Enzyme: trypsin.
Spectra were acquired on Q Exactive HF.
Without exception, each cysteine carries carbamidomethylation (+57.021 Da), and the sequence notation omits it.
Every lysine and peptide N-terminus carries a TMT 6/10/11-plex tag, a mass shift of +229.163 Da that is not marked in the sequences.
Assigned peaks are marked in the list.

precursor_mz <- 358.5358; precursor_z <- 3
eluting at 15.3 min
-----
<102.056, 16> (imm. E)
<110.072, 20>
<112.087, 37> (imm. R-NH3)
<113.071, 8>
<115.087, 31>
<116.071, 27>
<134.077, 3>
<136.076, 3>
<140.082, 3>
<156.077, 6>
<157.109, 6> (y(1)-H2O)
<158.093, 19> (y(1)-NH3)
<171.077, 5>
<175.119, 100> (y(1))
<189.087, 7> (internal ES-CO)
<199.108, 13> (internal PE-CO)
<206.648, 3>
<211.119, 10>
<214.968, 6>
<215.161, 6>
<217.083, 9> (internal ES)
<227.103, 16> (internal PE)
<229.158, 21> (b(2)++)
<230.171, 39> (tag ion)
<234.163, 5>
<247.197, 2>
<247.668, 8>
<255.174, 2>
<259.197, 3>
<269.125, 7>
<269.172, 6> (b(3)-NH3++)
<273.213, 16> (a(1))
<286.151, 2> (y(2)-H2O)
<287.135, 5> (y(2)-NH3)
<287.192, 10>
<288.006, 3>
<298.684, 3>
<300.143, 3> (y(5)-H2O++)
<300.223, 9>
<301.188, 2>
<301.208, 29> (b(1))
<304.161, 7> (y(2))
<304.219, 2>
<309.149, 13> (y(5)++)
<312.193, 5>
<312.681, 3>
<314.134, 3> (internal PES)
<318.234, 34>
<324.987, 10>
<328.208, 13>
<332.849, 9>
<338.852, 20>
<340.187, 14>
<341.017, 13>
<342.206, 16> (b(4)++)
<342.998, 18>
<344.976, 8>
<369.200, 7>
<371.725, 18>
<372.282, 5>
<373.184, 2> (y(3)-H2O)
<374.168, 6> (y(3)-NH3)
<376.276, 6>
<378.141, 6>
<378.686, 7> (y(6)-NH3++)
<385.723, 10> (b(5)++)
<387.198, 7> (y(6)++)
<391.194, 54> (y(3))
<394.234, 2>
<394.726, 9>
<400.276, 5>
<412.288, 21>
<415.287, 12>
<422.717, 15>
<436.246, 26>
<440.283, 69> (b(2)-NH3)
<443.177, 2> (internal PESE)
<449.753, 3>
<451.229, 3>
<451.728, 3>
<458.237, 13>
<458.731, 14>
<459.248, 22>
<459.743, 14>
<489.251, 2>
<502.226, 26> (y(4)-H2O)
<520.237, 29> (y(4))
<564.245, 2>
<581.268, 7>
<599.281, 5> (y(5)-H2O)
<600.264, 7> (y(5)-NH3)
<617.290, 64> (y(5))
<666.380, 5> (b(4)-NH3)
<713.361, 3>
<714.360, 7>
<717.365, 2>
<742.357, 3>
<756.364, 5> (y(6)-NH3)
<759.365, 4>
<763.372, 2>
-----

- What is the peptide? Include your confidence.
  * ARPESER	99%

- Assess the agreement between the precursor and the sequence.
  The computed m/z is 358.5349; the error is therefore +2.6 ppm.

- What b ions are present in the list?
  b1, b2, b4 and b5.

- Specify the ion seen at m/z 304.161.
  The signal at m/z 304.161 corresponds to y(2), namely the last 2 residues (ER), charge 1+.

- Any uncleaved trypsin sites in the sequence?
  Missed cleavages: none.